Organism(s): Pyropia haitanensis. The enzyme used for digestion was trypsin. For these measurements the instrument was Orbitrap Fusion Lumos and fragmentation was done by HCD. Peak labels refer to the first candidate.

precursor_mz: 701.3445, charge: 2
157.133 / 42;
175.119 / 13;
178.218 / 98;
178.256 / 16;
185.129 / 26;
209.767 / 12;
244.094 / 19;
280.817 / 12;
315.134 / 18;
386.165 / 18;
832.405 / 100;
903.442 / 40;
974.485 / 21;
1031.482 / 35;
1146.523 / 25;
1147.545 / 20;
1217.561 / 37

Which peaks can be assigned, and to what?
832.405,y(7)
157.133,a(2)
903.442,y(8)
1217.561,y(12)
1031.482,y(10)
185.129,b(2)
1146.523,y(11)
974.485,y(9)
244.094,int. ADG
315.134,int. ADGA
175.119,y(1)

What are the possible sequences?
AIADGAAPSEAWSR
Reliability: confident